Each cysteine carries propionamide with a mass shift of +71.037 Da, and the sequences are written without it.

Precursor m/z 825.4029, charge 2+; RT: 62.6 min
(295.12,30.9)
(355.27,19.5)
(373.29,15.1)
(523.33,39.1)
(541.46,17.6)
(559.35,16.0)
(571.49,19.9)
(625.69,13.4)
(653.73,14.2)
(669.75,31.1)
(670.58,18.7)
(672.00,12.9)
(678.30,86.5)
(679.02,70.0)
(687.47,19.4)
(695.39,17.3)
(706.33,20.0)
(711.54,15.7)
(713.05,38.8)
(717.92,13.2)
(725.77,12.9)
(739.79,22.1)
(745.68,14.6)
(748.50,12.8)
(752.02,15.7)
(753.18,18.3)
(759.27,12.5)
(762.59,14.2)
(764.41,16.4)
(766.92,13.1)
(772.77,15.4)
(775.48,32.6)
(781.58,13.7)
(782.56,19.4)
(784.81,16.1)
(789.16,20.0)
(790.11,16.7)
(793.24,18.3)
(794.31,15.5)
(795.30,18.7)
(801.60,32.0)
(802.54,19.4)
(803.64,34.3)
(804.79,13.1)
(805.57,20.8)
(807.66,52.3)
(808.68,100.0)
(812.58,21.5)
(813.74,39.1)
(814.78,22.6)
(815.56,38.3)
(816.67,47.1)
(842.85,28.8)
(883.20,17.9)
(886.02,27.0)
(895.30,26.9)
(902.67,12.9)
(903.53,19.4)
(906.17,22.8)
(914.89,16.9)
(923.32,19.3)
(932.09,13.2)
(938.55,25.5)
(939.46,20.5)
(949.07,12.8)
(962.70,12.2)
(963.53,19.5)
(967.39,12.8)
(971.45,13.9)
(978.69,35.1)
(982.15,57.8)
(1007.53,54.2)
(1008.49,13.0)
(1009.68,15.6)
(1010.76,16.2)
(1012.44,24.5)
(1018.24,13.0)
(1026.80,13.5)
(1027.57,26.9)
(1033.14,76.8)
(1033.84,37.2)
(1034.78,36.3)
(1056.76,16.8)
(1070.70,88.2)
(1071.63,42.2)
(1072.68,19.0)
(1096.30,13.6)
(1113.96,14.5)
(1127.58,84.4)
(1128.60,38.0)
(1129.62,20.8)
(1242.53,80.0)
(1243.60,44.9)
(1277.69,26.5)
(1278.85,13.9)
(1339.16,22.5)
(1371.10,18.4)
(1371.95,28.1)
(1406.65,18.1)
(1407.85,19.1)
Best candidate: FFLN[Deamidated]GPATNGAWEPK
Probability: 0.90
Other possibilities: FFLNGPATN[Deamidated]GAWEPK, probability 0.10
These differ only in where the modification sits.
Chemical formula: C78H108N18O22
Precursor error: +1.6 ppm
Bond coverage: 11 of 14
Neutral mass: 1648.791 Da
Fragment matches for the leading candidate: b2 at 295.12 | y3-H2O at 355.27 | y3 at 373.29 | b4 at 523.33 | y4 at 559.35 | y13(2+) at 678.30 | y6 at 687.47 | b7 at 748.50 | y14(2+) at 752.02 | y7 at 801.60 | y7 isotope at 802.54 | prec-H2O(2+) at 816.67 | y8 at 902.67 | b9 at 963.53 | y10 at 1070.70 | y10 isotope at 1071.63 | y11 at 1127.58 | y11 isotope at 1128.60 | y12 at 1242.53 | y12 isotope at 1243.60 | b12 at 1277.69 | b12 isotope at 1278.85 | b13 at 1406.65 | b13 isotope at 1407.85

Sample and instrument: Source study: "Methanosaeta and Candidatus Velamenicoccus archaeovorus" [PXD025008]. Recorded for this sample: run type: fraction series; organism: Methanosaeta and Candidatus Velamenicoccus archaeovorus (enrichment culture); material: cells; medium: methanogenic medium with limonene as carbon source; fraction: gel slice 01. Proteins were proteolysed with trypsin. For these measurements the instrument was LTQ Orbitrap Velos and fragmentation was done by CID. The fragment scans are low resolution (about ±0.5 m/z).